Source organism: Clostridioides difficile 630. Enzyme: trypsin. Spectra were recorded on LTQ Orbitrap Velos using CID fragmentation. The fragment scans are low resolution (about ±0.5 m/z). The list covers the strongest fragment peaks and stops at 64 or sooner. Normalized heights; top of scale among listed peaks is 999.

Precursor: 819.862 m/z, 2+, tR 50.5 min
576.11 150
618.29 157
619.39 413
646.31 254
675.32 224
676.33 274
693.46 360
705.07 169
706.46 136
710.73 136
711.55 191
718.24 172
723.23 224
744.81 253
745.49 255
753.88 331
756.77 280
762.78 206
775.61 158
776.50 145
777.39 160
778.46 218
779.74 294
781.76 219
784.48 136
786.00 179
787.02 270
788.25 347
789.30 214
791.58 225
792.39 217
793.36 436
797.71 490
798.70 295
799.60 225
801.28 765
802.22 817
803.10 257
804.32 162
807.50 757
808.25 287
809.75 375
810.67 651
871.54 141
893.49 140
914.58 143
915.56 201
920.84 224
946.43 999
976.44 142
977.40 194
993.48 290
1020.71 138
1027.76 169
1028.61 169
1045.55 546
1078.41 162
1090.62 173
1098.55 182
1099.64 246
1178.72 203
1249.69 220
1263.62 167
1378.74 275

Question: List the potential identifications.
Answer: NNTTYVNWNAAEGAN
Est. probability: 99%

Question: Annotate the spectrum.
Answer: 946.43: y9, 807.50: b7, 810.67: precursor-H2O 2+, 1045.55: y10, 693.46: b6, 993.48: b8, 1378.74: b12, 676.33: b6-NH3, 646.31: y7, 675.32: b6-H2O, 1249.69: b11, 1178.72: b10, 976.44: b8-NH3

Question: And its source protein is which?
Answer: Transglutaminase-like domain-containing protein (CD630_11560, Q18B20), residues 93 to 107.

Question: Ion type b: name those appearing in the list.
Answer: b6, b7, b8, b10, b11 and b12.